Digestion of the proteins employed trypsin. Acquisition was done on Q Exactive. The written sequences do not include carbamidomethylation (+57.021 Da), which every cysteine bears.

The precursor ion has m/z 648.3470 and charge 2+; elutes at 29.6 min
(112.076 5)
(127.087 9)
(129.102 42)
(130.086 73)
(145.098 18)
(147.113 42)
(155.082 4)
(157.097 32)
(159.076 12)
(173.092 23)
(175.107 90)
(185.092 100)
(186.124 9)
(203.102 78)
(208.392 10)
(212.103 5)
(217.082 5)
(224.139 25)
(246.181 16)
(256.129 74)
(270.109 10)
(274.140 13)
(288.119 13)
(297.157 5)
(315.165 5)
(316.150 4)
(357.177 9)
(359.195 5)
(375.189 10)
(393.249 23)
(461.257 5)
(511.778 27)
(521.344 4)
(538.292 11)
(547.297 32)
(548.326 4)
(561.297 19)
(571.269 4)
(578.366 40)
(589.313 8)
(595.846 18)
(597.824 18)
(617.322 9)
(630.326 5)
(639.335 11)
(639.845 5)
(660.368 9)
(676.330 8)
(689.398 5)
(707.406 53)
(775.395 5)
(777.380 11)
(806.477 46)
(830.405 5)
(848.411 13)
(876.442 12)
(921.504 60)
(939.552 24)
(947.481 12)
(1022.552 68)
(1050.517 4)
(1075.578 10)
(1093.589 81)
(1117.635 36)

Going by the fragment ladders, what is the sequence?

The precursor ion at m/z 648.3470 carries charge 2+, so its neutral mass is 1294.679 Da.

y-ion series, C-terminus onward, starting at 19.018 (water plus a proton):
y1 147.113: +128.095 = K
y2 246.181: +99.068 = V
y3 393.249: +147.068 = F
y4 521.344: +128.095 = K
y5 578.366: +57.022 = G
y6 707.406: +129.040 = E
y 1022.552: +315.146 = an unassigned stretch
y 1093.589: +71.037 = A
Intact peptide (MH+) less the final y ion: 202.10 = maybe T + T

b-ion series, N-terminus onward, starting at 1.007 (a proton):
b2 203.102: +202.095 = a gap (could be A + M, or T + T, in either order)
b3 274.140: +71.038 = A
b 1050.517: +776.377 = an unassigned stretch
MH+ - H2O - last b ion: 227.16 = a gap (could be K + V, in either order)

Together the steps give [202.095 Da]A[315.146 Da]EGKFVK, with each open stretch written as its mass.

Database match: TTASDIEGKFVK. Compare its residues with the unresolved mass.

- TT: calculated 202.095, observed 202.095
- SDI: calculated 315.143, observed 315.146
The peptide's calculated mass is 1294.677 Da.

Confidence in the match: high, 99%
Assignments:
* 147.113 = y1
* 246.181 = y2
* 393.249 = y3
* 521.344 = y4
* 578.366 = y5
* 707.406 = y6
* 1022.552 = y9
* 511.778 = y9++
* 1093.589 = y10
* 547.297 = y10++
* 597.824 = y11++
* 203.102 = b2
* 274.140 = b3
* 1050.517 = b10
* 129.102 = y1-H2O
* 130.086 = y1-NH3
* 689.398 = y6-H2O
* 1075.578 = y10-H2O
* 538.292 = y10-H2O++
* 589.313 = y11-NH3++
* 185.092 = b2-H2O
* 256.129 = b3-H2O
* 571.269 = b6-H2O
* 175.107 = a2
* 639.335 = parent-H2O++
* 145.098 = int TA-CO
* 155.082 = int TA-H2O
* 159.076 = int AS
* 173.092 = int TA
* 186.124 = int GK
* 297.157 = int EGK-H2O
* 315.165 = int EGK
* 316.150 = int SDI